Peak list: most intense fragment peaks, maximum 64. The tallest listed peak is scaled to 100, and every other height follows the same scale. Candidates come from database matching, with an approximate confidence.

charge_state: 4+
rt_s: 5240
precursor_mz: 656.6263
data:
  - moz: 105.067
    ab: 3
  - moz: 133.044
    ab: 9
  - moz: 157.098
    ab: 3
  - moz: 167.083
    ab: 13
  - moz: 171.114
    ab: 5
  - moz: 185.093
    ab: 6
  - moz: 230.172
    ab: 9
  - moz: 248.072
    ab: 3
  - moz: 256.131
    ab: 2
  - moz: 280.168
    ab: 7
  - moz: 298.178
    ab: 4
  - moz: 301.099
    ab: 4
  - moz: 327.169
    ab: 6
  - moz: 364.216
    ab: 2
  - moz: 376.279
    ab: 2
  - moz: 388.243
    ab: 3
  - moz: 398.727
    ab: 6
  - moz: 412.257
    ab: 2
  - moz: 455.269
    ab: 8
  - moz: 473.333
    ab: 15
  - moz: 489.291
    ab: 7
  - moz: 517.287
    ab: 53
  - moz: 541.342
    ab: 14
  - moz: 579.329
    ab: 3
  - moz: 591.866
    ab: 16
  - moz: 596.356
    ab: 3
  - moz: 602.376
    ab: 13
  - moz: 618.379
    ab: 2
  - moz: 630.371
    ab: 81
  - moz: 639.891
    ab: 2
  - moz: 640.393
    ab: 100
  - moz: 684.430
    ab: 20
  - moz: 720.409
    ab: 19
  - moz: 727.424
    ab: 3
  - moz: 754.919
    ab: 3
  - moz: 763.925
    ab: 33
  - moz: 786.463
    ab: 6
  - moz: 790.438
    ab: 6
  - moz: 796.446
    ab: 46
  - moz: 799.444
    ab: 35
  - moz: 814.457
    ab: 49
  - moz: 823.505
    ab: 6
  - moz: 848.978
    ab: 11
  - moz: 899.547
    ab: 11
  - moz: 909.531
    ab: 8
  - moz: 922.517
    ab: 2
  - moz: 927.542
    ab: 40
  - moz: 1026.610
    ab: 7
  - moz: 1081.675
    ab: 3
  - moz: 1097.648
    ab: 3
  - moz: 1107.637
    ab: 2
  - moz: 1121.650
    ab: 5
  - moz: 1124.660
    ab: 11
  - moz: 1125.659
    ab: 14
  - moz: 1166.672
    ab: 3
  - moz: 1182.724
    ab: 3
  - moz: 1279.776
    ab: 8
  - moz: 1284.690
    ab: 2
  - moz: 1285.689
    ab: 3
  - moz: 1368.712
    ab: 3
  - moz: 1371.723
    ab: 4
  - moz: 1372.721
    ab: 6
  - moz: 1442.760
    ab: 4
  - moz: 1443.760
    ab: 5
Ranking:
1) (+229.16)-GTEIPSLVASC(+57.02)PTGAIRPNPK(+229.16)	almost certain, 99%
Modified residues: a TMT 6/10/11-plex tag on the N-terminus, carbamidomethylation on C11 and a TMT 6/10/11-plex tag on K21 | Monoisotopic mass: 2622.4569 Da | Error: +7.3 ppm | Share of listed intensity explained: 88% | Backbone bonds with an ion: 15 of 20 | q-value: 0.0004 | Source protein: Sulfite reductase, dissimilatory-type beta subunit (Dhaf_0253, B8G0Q2) | Position in protein: 199-219 | Species: Desulfitobacterium hafniense | Observed mass: 2622.476 Da | Order not shown by the fragments: G1-T2, G14-R17, P18-N19
Annotation:
133.04 immonium C(cam)
157.10 internal PS-CO
167.08 internal PS-H2O
171.11 internal VA
185.09 internal PS
230.17 tag ion
248.07 internal SC(+57.02)
256.13 internal PTG
280.17 internal IPS-H2O
298.18 internal IPS
327.17 internal PTGA
376.28 y(1)
388.24 b(2)
412.26 y(5)-NH3(2+)
473.33 y(2)
489.29 a(3)
517.29 b(3)
541.34 y(8)(2+)
591.87 y(9)(2+)
596.36 internal PTGAIR
602.38 a(4)
630.37 b(4)
640.39 y(10)(2+)
684.43 y(4)
720.41 y(11)(2+)
727.42 b(5)
754.92 y(12)-H2O(2+)
763.93 y(12)(2+)
786.46 a(6)
790.44 y(13)-H2O(2+)
796.45 b(6)-H2O
799.44 y(13)(2+)
814.46 b(6)
823.51 y(5)-NH3
848.98 y(14)(2+)
899.55 a(7)
909.53 b(7)-H2O
927.54 b(7)
1026.61 b(8)
1081.68 y(8)
1097.65 b(9)
1166.67 b(10)-H2O
1182.72 y(9)
1279.78 y(10)

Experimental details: The sample was taken from Desulfitobacterium hafniense DCB-2. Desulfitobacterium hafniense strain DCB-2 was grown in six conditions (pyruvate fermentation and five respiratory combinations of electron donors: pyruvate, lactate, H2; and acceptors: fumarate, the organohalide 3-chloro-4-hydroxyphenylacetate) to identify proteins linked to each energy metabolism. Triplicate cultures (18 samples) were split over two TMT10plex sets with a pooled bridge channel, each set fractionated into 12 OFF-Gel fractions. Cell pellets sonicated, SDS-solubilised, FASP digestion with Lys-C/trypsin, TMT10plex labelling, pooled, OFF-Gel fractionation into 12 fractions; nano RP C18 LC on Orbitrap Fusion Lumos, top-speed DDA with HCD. Experimental condition: strain: DCB-2; material: cells; extract: OFF-Gel peptide fraction; fraction: 12. Digestion enzyme: trypsin. The instrument in this experiment was Orbitrap Fusion Lumos; ions were fragmented by HCD.